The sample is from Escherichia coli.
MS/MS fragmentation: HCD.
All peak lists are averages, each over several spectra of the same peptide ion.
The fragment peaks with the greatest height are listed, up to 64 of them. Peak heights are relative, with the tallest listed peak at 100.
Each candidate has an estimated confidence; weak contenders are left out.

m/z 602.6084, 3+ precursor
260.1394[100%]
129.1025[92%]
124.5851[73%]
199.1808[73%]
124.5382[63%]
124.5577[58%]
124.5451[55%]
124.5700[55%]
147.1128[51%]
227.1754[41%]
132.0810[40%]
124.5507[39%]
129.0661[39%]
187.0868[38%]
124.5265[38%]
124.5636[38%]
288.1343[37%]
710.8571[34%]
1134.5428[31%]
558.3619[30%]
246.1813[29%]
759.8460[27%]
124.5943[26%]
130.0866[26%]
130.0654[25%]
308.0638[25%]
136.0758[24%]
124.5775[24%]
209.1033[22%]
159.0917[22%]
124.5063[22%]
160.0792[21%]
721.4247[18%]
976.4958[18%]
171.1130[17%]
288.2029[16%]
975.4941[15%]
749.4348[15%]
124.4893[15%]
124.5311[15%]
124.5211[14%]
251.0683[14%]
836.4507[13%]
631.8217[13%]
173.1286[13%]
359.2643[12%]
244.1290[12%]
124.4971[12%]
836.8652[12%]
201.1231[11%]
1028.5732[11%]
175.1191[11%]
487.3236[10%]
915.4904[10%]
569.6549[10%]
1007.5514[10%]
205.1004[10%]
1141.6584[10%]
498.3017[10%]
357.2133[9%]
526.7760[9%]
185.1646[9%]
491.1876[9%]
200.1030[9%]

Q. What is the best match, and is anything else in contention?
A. TWSAKS[Phospho]DNDYAQLVK
How sure: good, 95%
Also possible: TWS[Phospho]AKSDNDYAQLVK [speculative, 5%]
The fragments leave the site open.

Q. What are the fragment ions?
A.
y1: 147.11
y2: 246.18
y3: 359.26
y4: 487.32
y5: 558.36
y6: 721.42
y7: 836.45
y13++: 759.85
b2: 288.13
y1-H2O: 129.10
y1-NH3: 130.09
y10-H3PO4: 1134.54
y11-H3PO4++: 631.82
y13-H3PO4++: 710.86
a2: 260.14
immonium Y: 136.08
immonium W: 159.09

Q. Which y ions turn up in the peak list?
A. y1, y2, y3, y4, y5, y6, y7 and y13.

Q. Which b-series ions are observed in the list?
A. b2.